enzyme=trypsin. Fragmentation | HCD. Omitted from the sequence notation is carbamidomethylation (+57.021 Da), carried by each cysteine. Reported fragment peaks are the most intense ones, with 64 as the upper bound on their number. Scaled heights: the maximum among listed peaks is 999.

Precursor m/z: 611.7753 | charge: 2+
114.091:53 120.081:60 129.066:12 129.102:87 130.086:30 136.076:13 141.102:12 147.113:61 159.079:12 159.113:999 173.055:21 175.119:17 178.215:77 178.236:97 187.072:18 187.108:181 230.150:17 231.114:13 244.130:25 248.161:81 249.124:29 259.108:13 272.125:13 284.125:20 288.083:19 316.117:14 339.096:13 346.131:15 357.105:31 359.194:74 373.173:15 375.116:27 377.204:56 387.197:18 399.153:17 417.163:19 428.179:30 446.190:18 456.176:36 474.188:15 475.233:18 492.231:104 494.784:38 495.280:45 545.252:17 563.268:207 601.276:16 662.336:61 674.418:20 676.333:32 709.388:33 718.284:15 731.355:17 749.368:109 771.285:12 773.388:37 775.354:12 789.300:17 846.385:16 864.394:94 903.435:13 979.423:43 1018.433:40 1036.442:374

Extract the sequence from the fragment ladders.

In neutral form, the 2+ precursor at m/z 611.7753 has a mass of 1221.536 Da.

Start at 19.018 (water plus a proton) and follow the y series from the C-terminus:
y1 147.113: +128.095 = K
y2 248.161: +101.048 = T
y3 377.204: +129.043 = E
y4 492.231: +115.027 = D
y5 563.268: +71.037 = A
y6 662.336: +99.068 = V
y7 749.368: +87.032 = S
y8 864.394: +115.026 = D
y9 979.423: +115.029 = D
y10 1036.442: +57.019 = G
End of the y ladder to MH+: 186.10 = a gap that may be S + V (this step gives no order)

b series, reading in from the N-terminus, initial value a proton (1.007):
b2 187.108: +186.101 = a gap that may be S + V (this step gives no order)
b3 244.130: +57.022 = G
b5 474.188: +230.058 = possibly D + D

These steps get as far as <186.101>GDDSVADETK, leaving the gaps open.

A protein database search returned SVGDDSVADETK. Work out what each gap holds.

186.101 = SV (calculated 186.100)
The whole peptide comes to 1221.536 Da, against 1221.536 measured.

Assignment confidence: confident
Fragment ions: 159.113 = a2, 1036.442 = y10, 563.268 = y5, 187.108 = b2, 749.368 = y7, 492.231 = y4, 864.394 = y8, 129.102 = y1-H2O, 248.161 = y2, 359.194 = y3-H2O, 147.113 = y1, 662.336 = y6, 377.204 = y3, 979.423 = y9, 1018.433 = y10-H2O, 456.176 = b5-H2O, 130.086 = y1-NH3, 375.116 = int. GDDS, 244.130 = b3, 173.055 = int. GD, 417.163 = int. DDSV, 288.083 = int. GDD, 446.190 = a5, 187.072 = int. AD, 545.252 = y5-H2O, 230.150 = y2-H2O, 731.355 = y7-H2O, 846.385 = y8-H2O, 373.173 = int. DSVA, 474.188 = b5, 316.117 = int. ADE, 272.125 = int. VGD